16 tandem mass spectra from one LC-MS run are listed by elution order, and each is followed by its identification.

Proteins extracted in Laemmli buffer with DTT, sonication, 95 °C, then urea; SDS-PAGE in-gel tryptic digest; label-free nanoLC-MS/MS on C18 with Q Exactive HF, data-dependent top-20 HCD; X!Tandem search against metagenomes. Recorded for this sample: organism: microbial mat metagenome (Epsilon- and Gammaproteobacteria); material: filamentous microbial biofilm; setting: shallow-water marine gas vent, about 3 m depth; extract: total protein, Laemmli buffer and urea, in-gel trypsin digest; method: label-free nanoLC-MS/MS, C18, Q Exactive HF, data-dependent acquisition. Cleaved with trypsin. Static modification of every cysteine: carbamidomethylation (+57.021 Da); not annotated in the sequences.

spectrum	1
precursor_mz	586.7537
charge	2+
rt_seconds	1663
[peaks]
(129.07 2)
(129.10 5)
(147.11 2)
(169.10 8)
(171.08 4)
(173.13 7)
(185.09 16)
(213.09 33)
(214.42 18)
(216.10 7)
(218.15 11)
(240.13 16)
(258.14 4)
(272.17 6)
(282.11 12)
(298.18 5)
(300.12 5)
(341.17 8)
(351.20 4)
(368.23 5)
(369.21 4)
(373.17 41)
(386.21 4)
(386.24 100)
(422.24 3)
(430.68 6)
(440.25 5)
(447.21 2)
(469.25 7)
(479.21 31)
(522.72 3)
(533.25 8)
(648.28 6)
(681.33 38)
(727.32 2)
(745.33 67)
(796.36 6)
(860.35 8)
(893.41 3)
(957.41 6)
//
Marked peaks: y2 +PR 272.17; y3 +N 386.21; y4 +M[Oxidation] 533.25; y5 +D 648.28; y6 +P 745.33; y6^2 373.17; y7 +D 860.35; y7^2 430.68; y8 +P 957.41; y8^2 479.21; y9^2 +S 522.72; b2 +AG 129.07; b3 +S 216.10; y4-64 469.25; y6-64 681.33; y6-18 727.32; y6-64^2 341.17; y7-64 796.36; y8-64 893.41; y8-64^2 447.21; internal SPD-18 282.11; internal SPD 300.12
Top hit: AGSPDPDM[Oxidation]NPR
Probability: 99%
Modified residues: oxidation on M8 | Precursor mass error: +0.1 ppm | Observed mass: 1171.493 Da | Order not fixed by the main ion series: A1-G2, P10-R11

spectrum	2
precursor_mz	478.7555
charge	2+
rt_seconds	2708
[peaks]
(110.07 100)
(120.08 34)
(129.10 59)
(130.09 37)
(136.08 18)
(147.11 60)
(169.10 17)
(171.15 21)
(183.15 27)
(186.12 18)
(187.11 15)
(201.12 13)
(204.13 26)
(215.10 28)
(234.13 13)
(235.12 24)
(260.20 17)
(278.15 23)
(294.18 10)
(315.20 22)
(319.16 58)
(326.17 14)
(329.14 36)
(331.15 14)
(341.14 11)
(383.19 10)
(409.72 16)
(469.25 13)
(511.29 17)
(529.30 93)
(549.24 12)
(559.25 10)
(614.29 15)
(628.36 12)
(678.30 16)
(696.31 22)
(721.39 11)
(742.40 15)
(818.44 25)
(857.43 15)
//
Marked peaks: y1 +K 147.11; y5 529.30; y6 +V 628.36; y8 +DN 857.43; b2 +VD 215.10; b3 +N 329.14; y1-18 129.10; y1-17 130.09; y5-18 511.29; a2 187.11; internal PGVE 383.19
Top hit: VDNVPGVEK
Probability: 99%
Modified residues: none | Precursor mass error: -1.1 ppm | Observed mass: 955.496 Da | Order not fixed by the main ion series: P5-E8

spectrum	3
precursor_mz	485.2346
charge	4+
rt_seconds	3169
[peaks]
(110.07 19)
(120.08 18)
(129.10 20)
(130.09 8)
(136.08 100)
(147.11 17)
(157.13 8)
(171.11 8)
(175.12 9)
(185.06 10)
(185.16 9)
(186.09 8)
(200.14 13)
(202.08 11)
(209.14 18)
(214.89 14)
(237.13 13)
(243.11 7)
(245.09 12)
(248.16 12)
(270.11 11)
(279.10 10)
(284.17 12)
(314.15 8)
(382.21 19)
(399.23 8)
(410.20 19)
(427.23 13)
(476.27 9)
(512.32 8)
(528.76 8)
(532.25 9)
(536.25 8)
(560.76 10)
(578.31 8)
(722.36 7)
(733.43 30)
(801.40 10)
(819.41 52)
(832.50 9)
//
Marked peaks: y1 +K 147.11; y2 +H 284.17; y6 722.36; y7 +P 819.41; y7^2 410.20; y9^2 +PM[Oxidation] 532.25; y10^2 +G 560.76; b5 427.23; y1-18 129.10; y1-17 130.09; y7-18 801.40; y10-64^2 528.76; a2 157.13; a5 399.23; internal GL 171.11; internal GQ 186.09; internal GQG 243.11; internal PM[Oxidation] 245.09; internal DGP 270.11; internal YD 279.10; internal AGQG 314.15; internal PTEAH 536.25; immonium H 110.07; immonium Y 136.08
Top hit: LAGQGLYDGPM[Oxidation]PTEAHHK
Probability: 90%
Modified residues: oxidation on M11 | Precursor mass error: -0.4 ppm | Observed mass: 1936.909 Da | Order not fixed by the main ion series: L1-G5, L6-D8, P10-M11, T13-H16

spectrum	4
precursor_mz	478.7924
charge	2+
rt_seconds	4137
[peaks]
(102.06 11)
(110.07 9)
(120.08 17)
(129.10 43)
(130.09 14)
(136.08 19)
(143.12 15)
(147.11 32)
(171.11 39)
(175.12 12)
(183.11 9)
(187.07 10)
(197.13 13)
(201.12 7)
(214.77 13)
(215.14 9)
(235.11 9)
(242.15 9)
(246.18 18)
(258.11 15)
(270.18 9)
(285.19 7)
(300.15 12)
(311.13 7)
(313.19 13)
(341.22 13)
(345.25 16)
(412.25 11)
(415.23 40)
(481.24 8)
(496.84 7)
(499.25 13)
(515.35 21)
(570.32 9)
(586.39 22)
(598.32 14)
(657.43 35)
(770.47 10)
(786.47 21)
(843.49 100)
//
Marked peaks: y1 +K 147.11; y2 +V 246.18; y3 +V 345.25; y5 +GL 515.35; y6 +A 586.39; y7 +A 657.43; y8 +E 786.47; y9 +G 843.49; b2 +IG 171.11; b3 +E 300.15; b6 +AAG 499.25; y1-18 129.10; y1-17 130.09; b6-18 481.24; a2 143.12; internal GE 187.07; internal AGL 242.15; internal GEA 258.11; internal GLV 270.18; internal AAGL 313.19; internal AGLV 341.22; immonium E 102.06
Top hit: IGEAAGLVVK
Probability: 99%
Modified residues: none | Precursor mass error: +0.0 ppm | Observed mass: 955.570 Da | Order not fixed by the main ion series: none

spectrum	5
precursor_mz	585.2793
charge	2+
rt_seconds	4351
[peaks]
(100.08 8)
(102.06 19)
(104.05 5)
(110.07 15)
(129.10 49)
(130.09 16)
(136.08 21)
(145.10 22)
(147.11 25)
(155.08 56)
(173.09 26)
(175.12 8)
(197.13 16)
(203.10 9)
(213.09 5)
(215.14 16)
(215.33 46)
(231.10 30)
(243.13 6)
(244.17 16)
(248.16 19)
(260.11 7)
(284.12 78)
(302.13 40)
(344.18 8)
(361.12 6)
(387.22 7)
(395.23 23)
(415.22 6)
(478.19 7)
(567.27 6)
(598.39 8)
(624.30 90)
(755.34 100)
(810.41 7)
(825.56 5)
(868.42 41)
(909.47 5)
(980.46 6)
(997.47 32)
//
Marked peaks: y1 +K 147.11; y2 +T 248.16; y3 +F 395.23; y5 +GD 567.27; y6 +G 624.30; y7 +M 755.34; y8 +I 868.42; y9 +E 997.47; b2 +AT 173.09; b3 +E 302.13; b4 +I 415.22; y1-18 129.10; y1-17 130.09; b2-18 155.08; b3-18 284.12; a2 145.10; a4 387.22; internal TE-28 203.10; internal TE-18 213.09; internal EI-28 215.14; internal TE 231.10; internal EI 243.13; internal TEI 344.18; internal MGGD 361.12; immonium E 102.06; immonium M 104.05
Top hit: ATEIMGGDFTK
Probability: 99%
Modified residues: none | Precursor mass error: +0.5 ppm | Observed mass: 1168.544 Da | Order not fixed by the main ion series: A1-T2, G7-D8

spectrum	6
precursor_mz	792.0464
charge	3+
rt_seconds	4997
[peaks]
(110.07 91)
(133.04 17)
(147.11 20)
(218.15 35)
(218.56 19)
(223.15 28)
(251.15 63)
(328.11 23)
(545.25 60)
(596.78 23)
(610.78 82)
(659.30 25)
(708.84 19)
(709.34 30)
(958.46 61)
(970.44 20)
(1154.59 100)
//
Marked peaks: y1 +K 147.11; y2 +A 218.15; y5 +PDD 545.25; y6 +N 659.30; y8 +WI 958.46; y10 +PV 1154.59; b2 +HL 251.15; b10^2 610.78; b12^2 +PV 708.84; b6-18 709.34; a2 223.15; internal PDD 328.11; immonium H 110.07
Top hit: HLM[Oxidation]EISQNHNPVWINPDDAK
Probability: 90%
Modified residues: oxidation on M3 | Precursor mass error: +0.1 ppm | Observed mass: 2373.117 Da | Order not fixed by the main ion series: H1-L2, M3-N10, P11-V12, W13-I14, P16-D18

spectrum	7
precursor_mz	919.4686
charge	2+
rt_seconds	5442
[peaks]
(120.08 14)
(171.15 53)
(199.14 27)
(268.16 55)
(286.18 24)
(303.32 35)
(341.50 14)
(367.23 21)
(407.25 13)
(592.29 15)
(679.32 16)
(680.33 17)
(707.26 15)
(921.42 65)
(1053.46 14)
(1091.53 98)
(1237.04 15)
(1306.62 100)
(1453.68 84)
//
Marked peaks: y6 592.29; y7 +S 679.32; y9 +NQ 921.42; y11 +GI 1091.53; y13 +SQ 1306.62; y14 +F 1453.68; b2 +VV 199.14; b3 +S 286.18; b3-18 268.16; b4-18 367.23; a2 171.15; immonium F 120.08
Top hit: VVSVFSQGINQSSSGVDK
Probability: 90%
Modified residues: none | Precursor mass error: +0.5 ppm | Observed mass: 1836.923 Da | Order not fixed by the main ion series: S6-Q7, G8-I9, N10-Q11, S13-K18

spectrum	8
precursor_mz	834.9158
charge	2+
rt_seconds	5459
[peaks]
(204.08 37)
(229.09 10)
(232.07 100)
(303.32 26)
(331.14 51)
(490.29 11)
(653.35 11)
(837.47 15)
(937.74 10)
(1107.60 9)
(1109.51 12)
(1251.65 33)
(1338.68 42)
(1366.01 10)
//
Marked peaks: y4 490.29; y5 +Y 653.35; y7 +AI 837.47; y10 +GNV 1107.60; y12 +GS 1251.65; y13 +S 1338.68; b2 +CA 232.07; b3 +V 331.14; a2 204.08
Top hit: CAVSGSGNVAIYTIEK
Probability: 90%
Modified residues: only the fixed ones | Precursor mass error: -1.1 ppm | Observed mass: 1667.817 Da | Order not fixed by the main ion series: C1-A2, G5-S6, G7-V9, A10-I11, T13-K16

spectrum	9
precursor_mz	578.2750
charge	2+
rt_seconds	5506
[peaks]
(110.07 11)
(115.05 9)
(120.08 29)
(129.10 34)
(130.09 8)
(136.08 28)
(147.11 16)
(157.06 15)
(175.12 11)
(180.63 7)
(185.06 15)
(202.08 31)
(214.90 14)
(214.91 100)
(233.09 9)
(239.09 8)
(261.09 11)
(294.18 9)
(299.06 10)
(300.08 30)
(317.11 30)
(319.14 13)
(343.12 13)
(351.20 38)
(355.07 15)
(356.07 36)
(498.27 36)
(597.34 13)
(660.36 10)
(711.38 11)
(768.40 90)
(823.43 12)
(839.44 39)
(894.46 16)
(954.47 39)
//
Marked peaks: y1 +K 147.11; y2 +F 294.18; y3 +G 351.20; y4 +F 498.27; y5 +V 597.34; y6 +N 711.38; y7 +G 768.40; y8 +A 839.44; y9 +D 954.47; b2 +SN 202.08; b3 +D 317.11; y1-18 129.10; y1-17 130.09; b2-17 185.06; b3-17 300.08; immonium F 120.08
Top hit: SNDAGNVFGFK
Probability: 99%
Modified residues: none | Precursor mass error: -0.2 ppm | Observed mass: 1154.535 Da | Order not fixed by the main ion series: S1-N2

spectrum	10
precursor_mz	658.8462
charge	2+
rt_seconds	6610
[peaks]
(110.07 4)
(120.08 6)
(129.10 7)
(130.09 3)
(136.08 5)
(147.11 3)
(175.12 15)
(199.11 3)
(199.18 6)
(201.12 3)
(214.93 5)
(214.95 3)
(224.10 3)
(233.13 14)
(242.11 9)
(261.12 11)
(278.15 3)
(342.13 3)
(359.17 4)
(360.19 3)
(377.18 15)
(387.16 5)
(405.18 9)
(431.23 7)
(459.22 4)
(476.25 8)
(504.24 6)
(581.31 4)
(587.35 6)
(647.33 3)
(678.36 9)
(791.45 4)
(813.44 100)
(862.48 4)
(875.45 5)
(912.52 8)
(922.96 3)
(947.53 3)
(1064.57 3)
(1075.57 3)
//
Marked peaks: y1 +R 175.12; y5 587.35; y7 +PE 813.44; y8 +V 912.52; y9 +Y 1075.57; b3 +SGP 242.11; b4 +Y 405.18; b5 +V 504.24; b3-18 224.10; b4-18 387.16; a4 377.18; a5 476.25; internal PY-28 233.13; internal PY 261.12; internal PYV 360.19; immonium Y 136.08
Top hit: SGPYVPEIAIDR
Probability: 90%
Modified residues: none | Precursor mass error: +0.5 ppm | Observed mass: 1315.678 Da | Order not fixed by the main ion series: S1-P3, P6-E7, I8-D11

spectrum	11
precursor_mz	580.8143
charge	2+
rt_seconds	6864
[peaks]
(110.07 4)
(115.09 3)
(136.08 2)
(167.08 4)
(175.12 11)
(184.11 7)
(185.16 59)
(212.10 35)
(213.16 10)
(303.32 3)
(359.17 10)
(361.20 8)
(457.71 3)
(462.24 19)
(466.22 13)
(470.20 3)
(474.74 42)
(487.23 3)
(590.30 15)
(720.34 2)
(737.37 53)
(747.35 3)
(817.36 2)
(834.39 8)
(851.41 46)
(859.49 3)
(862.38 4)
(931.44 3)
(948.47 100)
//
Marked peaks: y1 +R 175.12; y2 +W 361.20; y3 +T 462.24; y4 +Q 590.30; y5 +F 737.37; y6 +N 851.41; y7 +P 948.47; y7^2 474.74; b2 +VI 213.16; y5-17 720.34; y6-17 834.39; y7-17 931.44; y7-17^2 466.22; a2 185.16; internal PN-28 184.11; internal PN 212.10; internal PNF 359.17; internal PNFQ 487.23
Top hit: VIPNFQTWR
Probability: 99%
Modified residues: none | Precursor mass error: +0.2 ppm | Observed mass: 1159.614 Da | Order not fixed by the main ion series: V1-I2

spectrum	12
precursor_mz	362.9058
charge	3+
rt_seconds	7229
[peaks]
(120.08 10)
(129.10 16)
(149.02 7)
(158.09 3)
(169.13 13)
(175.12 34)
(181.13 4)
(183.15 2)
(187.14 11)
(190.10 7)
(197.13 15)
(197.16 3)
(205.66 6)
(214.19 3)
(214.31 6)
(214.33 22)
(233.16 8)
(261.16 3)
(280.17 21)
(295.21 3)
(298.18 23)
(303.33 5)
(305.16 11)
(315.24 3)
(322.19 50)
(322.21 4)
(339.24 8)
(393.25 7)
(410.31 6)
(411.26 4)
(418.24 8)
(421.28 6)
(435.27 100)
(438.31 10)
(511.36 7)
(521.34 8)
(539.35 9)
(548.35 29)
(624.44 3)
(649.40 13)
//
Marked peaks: y1 +R 175.12; y2 +F 322.19; y3 +L 435.27; y4 +I 548.35; y5 +T 649.40; b3 +KIP 339.24; b4 +V 438.31; b5 +T 539.35; y1-17 158.09; y2-17 305.16; y3-17 418.24; b3-17 322.21; b4-17 421.28; b5-18 521.34; a2 214.19; a4 410.31; a5 511.36; internal PV-28 169.13; internal PV 197.13; internal LF-28 233.16; internal LF 261.16; internal PVT-18 280.17; internal PVT 298.18; internal IPVT 411.26; immonium F 120.08
Top hit: KIPVTILFR
Probability: 99%
Modified residues: none | Precursor mass error: -0.5 ppm | Observed mass: 1085.696 Da | Order not fixed by the main ion series: K1-P3

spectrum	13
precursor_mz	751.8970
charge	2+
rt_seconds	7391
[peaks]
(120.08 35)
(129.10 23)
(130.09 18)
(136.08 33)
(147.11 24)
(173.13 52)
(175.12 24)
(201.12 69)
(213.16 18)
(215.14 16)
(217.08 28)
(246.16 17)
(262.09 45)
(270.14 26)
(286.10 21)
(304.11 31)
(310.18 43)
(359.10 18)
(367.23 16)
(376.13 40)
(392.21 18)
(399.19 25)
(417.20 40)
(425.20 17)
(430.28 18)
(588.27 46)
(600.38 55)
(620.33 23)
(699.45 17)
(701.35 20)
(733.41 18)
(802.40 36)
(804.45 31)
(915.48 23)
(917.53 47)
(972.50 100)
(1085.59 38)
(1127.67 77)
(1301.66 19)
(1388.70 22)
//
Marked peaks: y1 +K 147.11; y4 +GST 392.21; y6 +DI 620.33; y7 +I 733.41; y8 +A 804.45; y9 +L 917.53; y11 +PI 1127.67; b2 +M[Oxidation]N 262.09; b3 +N 376.13; y1-18 129.10; y1-17 130.09; b3-17 359.10
Top hit: M[Oxidation]NNPILAIDIGSTK
Probability: 99%
Modified residues: oxidation on M1 | Precursor mass error: -1.1 ppm | Observed mass: 1501.779 Da | Order not fixed by the main ion series: M1-N2, P4-I5, D9-I10, G11-T13

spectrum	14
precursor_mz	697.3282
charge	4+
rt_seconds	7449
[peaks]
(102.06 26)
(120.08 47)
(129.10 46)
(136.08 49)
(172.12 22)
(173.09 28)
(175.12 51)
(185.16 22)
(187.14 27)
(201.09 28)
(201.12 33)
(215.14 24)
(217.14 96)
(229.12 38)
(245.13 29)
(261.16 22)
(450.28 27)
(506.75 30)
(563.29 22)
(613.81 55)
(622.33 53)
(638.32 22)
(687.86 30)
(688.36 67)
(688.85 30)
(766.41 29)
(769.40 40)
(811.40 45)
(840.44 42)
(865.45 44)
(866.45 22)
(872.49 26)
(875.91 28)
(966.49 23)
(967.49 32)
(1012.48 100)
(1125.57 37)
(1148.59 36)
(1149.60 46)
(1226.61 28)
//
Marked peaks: y1 +R 175.12; y3 +FK 450.28; y5 +GD 622.33; y6 +F 769.40; y7 +A 840.44; y9 +GD 1012.48; y9^2 506.75; y10 +L 1125.57; y10^2 563.29; y11 +T 1226.61; y11^2 613.81; b2 +EA 201.09; b7-18 766.41; b9-18 966.49; a1 102.06; a2 173.09; internal TL-28 187.14; internal LD-28 201.12; internal TL 215.14; internal LD 229.12; immonium F 120.08
Top hit: EALDKLNAEQDDSMTLGDAFGDFKR
Probability: 90%
Modified residues: none | Precursor mass error: -1.0 ppm | Observed mass: 2785.284 Da | Order not fixed by the main ion series: E1-A2, L3-M14, G17-D18, G21-D22, F23-K24

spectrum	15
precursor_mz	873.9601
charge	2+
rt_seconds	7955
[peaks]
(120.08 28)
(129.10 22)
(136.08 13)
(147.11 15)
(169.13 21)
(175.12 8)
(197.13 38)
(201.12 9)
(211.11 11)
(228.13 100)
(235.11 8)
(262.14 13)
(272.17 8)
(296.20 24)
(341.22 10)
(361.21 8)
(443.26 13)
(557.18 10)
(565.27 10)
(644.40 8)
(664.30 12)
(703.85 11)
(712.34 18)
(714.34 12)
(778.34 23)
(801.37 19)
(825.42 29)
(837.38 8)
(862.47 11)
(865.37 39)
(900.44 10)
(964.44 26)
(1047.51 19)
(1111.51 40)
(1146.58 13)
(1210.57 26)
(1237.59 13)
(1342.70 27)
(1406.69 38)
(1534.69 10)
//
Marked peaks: y1 +K 147.11; y6 664.30; y8 +GG 778.34; y9 +S 865.37; y10 +V 964.44; y11 +F 1111.51; y12 +V 1210.57; y14 +PV 1406.69; y14^2 703.85; b2 +LN 228.13; b3 +I 341.22; y1-18 129.10; y8-64 714.34; y10-64 900.44; y11-64 1047.51; y12-64 1146.58; y14-64 1342.70; b2-17 211.11; internal PV-28 169.13; internal PV 197.13; internal PVV 296.20; internal PVVF 443.26; immonium F 120.08
Top hit: LNIPVVFVSGGPM[Oxidation]ESGK
Probability: 99%
Modified residues: oxidation on M13 | Precursor mass error: +2.0 ppm | Observed mass: 1745.906 Da | Order not fixed by the main ion series: L1-N2, P4-V5, P12-G16

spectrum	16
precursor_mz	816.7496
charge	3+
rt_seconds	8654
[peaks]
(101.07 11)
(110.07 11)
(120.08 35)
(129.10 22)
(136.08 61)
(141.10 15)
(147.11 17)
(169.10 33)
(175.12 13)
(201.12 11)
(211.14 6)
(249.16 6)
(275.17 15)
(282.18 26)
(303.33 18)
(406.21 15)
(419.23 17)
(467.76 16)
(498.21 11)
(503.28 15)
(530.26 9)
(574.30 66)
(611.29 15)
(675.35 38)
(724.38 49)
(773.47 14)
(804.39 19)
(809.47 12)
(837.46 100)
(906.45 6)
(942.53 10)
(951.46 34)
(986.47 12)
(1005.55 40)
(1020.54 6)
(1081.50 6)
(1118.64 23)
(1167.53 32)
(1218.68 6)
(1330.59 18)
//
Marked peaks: y1 +K 147.11; y2 +Q 275.17; y3 +M 406.21; y5 +PA 574.30; y6 +T 675.35; y7 +E 804.39; y8 +F 951.46; y10 +SE 1167.53; y11 +Y 1330.59; b4 498.21; b5 +L 611.29; b6 +L 724.38; b7 +L 837.46; b7^2 419.23; b8^2 +P 467.76; b9 +A 1005.55; b9^2 503.28; b10 +L 1118.64; y1-18 129.10; b7-64 773.47; a7 809.47; internal PA-28 141.10; internal PA 169.10; internal LP 211.14; internal LPA 282.18; immonium Q 101.07; immonium H 110.07; immonium F 120.08; immonium Y 136.08
Top hit: HNM[Oxidation]VLLLPALYSEFETPAMQK
Probability: 99%
Modified residues: oxidation on M3 | Precursor mass error: +1.7 ppm | Observed mass: 2447.227 Da | Order not fixed by the main ion series: H1-V4, S12-E13, P17-A18